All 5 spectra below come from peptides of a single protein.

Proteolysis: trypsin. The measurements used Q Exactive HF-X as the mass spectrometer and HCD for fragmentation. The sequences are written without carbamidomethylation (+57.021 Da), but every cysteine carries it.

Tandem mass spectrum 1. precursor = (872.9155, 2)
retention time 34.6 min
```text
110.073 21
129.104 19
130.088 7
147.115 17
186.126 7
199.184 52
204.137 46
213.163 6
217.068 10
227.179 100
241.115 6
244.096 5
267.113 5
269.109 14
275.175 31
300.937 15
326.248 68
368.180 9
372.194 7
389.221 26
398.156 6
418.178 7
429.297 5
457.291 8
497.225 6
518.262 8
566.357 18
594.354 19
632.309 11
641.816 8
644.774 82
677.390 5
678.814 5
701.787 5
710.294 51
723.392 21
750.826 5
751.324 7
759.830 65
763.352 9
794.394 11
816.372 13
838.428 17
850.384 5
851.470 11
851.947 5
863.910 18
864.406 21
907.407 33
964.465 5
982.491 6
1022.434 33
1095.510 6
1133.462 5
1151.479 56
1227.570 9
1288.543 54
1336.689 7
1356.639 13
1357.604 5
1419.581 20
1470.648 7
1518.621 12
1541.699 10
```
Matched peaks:
110.073  immonium H
129.104  y1-H2O
130.088  y1-NH3
147.115  y1
186.126  y2-H2O
199.184  a2
204.137  y2
213.163  int. IV
227.179  b2
241.115  int. MH-CO
244.096  int. NE
267.113  int. HE
269.109  int. MH
275.175  y3
326.248  b3
368.180  int. VMH
372.194  y4-NH3
389.221  y4
398.156  int. MHE
429.297  a4
457.291  b4
497.225  int. VMHE
518.262  y5
566.357  a5
594.354  b5
632.309  y6
644.774  y12++
678.814  b12++
701.787  y13-NH3++
710.294  y13++
723.392  b6
750.826  y14-H2O++
751.324  y14-NH3++
759.830  y14++
763.352  y7
816.372  y15++
838.428  b7
850.384  y8
863.910  p-H2O++
864.406  p-NH3++
907.407  y9
964.465  b9-H2O
1022.434  y10
1095.510  b10-H2O
1133.462  y11-H2O
1151.479  y11
1227.570  b11
1288.543  y12
1419.581  y13
1470.648  b13
1541.699  b14
Putative peptide: IIVMHEDGSMNENAGK [near certain]

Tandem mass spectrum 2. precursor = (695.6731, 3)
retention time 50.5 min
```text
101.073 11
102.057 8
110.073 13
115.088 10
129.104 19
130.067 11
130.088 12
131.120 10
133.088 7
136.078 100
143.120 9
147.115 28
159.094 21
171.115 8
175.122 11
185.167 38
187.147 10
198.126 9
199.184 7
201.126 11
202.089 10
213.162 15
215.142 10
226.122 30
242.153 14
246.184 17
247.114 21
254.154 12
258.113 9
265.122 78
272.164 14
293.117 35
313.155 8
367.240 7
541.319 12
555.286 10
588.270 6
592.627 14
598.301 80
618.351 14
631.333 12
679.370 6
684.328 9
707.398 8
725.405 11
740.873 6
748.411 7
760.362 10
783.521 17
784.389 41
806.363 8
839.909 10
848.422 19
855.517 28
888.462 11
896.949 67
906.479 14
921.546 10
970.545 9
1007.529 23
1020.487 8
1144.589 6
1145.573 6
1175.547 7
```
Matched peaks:
101.073  immonium Q
102.057  immonium E
129.104  y1-H2O
130.088  y1-NH3
136.078  immonium Y
147.115  y1
159.094  immonium W
198.126  int. PQ-CO
201.126  int. SI
226.122  int. PQ
246.184  y2
265.122  a2
293.117  b2
313.155  int. PQS
555.286  y8++
598.301  y14+++
618.351  y4
684.328  y10++
740.873  y11++
784.389  y12++
839.909  y13-NH3++
848.422  y13++
896.949  y14++
Putative peptide: YEPQSIEEGRYDWWVK [near certain]
Likely co-fragmented peptide: GITITSAATTAAWK (2+), giving b2 171.115, b3 272.164, y7 748.411, y9 906.479, y10 1007.529

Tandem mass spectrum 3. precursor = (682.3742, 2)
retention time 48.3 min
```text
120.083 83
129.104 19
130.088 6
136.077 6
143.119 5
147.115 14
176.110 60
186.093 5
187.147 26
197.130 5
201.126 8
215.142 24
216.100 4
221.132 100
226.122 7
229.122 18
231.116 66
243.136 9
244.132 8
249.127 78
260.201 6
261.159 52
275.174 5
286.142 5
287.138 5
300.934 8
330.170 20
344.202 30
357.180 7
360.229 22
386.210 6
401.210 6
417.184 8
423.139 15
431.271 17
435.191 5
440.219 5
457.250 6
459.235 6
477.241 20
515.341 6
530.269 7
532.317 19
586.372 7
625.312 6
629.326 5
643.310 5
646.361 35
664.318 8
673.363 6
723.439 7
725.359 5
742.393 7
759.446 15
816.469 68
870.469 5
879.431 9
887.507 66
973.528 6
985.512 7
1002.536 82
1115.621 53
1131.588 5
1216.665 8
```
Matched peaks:
120.083  immonium F
129.104  y1-H2O
130.088  y1-NH3
147.115  y1
187.147  int. TL-CO
197.130  int. TL-H2O
201.126  int. LD-CO
215.142  int. TL
216.100  int. NT
221.132  a2
229.122  int. LD
231.116  b2-H2O
244.132  y2-NH3
249.127  b2
261.159  y2
287.138  int. NTA
330.170  int. TLD
344.202  b3-H2O
357.180  int. LDAG
360.229  y3
386.210  int. GLNT
401.210  int. TLDA
431.271  y4
459.235  b4-H2O
477.241  b4
530.269  b5-H2O
532.317  y5
646.361  y6
673.363  p-H2O++
759.446  y7
816.469  y8
887.507  y9
985.512  y10-NH3
1002.536  y10
1115.621  y11
1216.665  y12
Putative peptide: FTLDAGLNTAVNK [near certain]

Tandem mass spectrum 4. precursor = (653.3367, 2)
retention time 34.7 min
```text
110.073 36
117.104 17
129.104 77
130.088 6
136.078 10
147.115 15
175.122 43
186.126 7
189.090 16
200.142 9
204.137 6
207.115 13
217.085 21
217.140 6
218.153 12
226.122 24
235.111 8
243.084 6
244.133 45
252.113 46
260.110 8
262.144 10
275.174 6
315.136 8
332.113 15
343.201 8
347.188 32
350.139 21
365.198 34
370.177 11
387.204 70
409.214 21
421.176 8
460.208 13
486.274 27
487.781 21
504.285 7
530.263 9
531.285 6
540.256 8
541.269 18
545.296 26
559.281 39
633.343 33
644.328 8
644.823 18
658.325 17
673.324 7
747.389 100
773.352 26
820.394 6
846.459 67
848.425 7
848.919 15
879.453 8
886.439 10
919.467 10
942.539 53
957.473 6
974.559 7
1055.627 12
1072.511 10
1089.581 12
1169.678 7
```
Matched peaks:
175.122  y1
189.090  a2
217.085  b2
244.133  int. DK
332.113  b3
343.201  int. DKV
370.177  y3-NH3
387.204  y3
460.208  b4
486.274  y4
487.781  y8++
531.285  a5
541.269  b5-H2O
545.296  y9++
559.281  b5
633.343  y5
644.328  p-H2O++
644.823  p-NH3++
673.324  b6
747.389  y6
820.394  b7
846.459  y7
919.467  b8
974.559  y8
1089.581  y9
Putative peptide: SEDKVNFVPDR [near certain]
Likely co-fragmented peptide: HNIPLVETQAGK (2+), giving y1 147.115, y2 204.137, b2 252.113, y3 275.174, b3 365.198, y5 504.285, y9 942.539, y10 1055.627

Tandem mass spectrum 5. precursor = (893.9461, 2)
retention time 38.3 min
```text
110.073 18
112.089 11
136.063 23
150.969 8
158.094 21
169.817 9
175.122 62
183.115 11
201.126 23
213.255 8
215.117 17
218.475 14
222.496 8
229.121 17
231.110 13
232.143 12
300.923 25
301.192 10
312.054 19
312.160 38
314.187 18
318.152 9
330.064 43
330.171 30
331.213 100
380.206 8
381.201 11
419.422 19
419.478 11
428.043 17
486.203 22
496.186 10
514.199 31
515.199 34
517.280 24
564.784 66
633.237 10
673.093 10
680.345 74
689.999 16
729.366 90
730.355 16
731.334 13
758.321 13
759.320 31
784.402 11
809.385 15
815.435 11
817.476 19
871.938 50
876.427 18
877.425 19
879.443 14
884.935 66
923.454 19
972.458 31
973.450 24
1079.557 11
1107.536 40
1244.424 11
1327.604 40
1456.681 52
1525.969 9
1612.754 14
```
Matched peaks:
112.089  immonium R-NH3
158.094  y1-NH3
175.122  y1
183.115  b2-H2O
201.126  b2
215.117  y2-NH3
229.121  int. EV
232.143  y2
312.160  b3-H2O
314.187  y3-NH3
330.171  b3
331.213  y3
517.280  y5
564.784  y9++
680.345  y6
729.366  y12++
809.385  y7
815.435  b7
884.935  p-H2O++
972.458  y8
1079.557  a9
1107.536  b9
1327.604  y11-NH3
1456.681  b12
1612.754  b14
Putative peptide: VTELSERYEYGEVGR [near certain]

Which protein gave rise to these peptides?
Valine--tRNA ligase (valS, A0A291C1F8, Brochothrix thermosphacta).

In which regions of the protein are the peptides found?
YEPQSIEEGRYDWWVK (12-27), FTLDAGLNTAVNK (149-161), IIVMHEDGSMNENAGK (298-313), SEDKVNFVPDR (381-391), VTELSERYEYGEVGR (620-634).

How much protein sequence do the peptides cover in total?
They cover 71 of 879 residues (8%).